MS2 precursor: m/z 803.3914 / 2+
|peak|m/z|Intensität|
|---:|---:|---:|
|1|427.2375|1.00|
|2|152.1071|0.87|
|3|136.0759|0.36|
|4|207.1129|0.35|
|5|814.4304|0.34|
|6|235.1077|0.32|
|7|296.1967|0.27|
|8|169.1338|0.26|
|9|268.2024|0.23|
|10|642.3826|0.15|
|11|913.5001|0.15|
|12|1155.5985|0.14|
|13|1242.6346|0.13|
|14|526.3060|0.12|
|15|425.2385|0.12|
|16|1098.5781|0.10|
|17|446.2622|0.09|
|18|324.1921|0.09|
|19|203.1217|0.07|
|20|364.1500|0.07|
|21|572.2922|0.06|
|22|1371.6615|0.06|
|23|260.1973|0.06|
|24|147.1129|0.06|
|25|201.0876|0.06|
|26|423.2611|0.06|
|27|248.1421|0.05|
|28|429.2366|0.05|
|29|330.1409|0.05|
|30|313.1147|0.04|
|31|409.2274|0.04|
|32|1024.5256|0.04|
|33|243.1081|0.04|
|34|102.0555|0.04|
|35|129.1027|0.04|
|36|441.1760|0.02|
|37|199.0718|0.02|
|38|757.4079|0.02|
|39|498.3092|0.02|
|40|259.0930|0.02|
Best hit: YAESGGQVGDK(cr)GELK (strong, 90%)
Mods: crotonylation on K11
Theoretical neutral mass: 1604.7682 Da
Precursor mass error: +0.0 ppm
Share of listed intensity explained: 44%
Cleavages seen: 11 of 14
Taxon: Escherichia coli
Measured neutral mass: 1604.768 Da
Cleavage: one end was not made by the enzyme
Order not shown by the fragments: Y1-A2, G6-Q7, G12-E13
Annotation:
102.0555,imm(E)
129.1027,y1-H2O
136.0759,imm(Y)
147.1129,y1
201.0876,AE internal
207.1129,a2
235.1077,b2
243.1081,GGQ internal
260.1973,y2
330.1409,SGGQ internal
364.1500,b3
429.2366,y4-NH3
446.2622,y4
642.3826,y5
757.4079,y6
814.4304,y7
913.5001,y8
1024.5256,y9-NH3
1098.5781,y10
1155.5985,y11
1242.6346,y12

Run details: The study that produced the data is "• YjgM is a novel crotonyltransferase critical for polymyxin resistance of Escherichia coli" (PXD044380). The biological material was derived from Escherichia coli. Sample details: material: whole-cell protein; genotype: wild type; extract: crotonyl-lysine peptide enrichment. Protein digestion was performed with trypsin. Fragmentation: HCD; instrument: Q Exactive.